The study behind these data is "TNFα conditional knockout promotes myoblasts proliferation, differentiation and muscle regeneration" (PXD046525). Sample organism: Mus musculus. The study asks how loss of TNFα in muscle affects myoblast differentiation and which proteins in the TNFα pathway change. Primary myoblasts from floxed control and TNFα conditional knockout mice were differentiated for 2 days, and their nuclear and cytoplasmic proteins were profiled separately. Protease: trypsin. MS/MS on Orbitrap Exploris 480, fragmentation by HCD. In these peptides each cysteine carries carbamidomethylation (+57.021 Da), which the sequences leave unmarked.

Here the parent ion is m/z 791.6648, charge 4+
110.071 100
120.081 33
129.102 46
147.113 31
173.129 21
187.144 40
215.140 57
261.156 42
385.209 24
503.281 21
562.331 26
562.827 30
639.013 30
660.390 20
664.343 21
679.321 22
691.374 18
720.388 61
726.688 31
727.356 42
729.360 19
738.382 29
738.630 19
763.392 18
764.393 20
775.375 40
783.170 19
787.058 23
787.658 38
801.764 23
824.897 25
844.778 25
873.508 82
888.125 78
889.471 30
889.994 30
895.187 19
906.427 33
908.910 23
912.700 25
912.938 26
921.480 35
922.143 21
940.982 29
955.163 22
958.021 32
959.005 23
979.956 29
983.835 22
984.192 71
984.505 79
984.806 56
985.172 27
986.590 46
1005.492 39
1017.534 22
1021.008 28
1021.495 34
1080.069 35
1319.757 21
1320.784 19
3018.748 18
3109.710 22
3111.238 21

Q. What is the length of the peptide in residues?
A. 28 amino acid residues.

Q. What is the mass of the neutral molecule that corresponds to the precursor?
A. 3162.630 Da, i.e. (m/z − 1.00728) × 4.

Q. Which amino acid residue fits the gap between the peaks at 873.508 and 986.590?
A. The spacing comes out at 113.082. That corresponds to leucine or isoleucine (L/I), residue mass 113.084.

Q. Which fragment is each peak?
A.
imm(H)	110.071
y8	873.508
y23(3+)	888.125
y19(3+)	720.388
b2	215.140
y9	986.590
y1-H2O	129.102
y2	261.156
a2	187.144
b9	1005.492
y19(2+)	1080.069
imm(F)	120.081
y17(2+)	958.021
y1	147.113
b19(3+)	726.688
y17(3+)	639.013
b18(2+)	1021.008
y10(2+)	562.331
b4-H2O	385.209
y26(3+)	983.835
y27(3+)	1017.534
y12	1319.757
y4	503.281
b20(3+)	764.393
y12(2+)	660.390
b13(2+)	729.360
y27(4+)	763.392

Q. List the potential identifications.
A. LTSTVMEKDPFHANCLPVHIGTLVELNK [99%]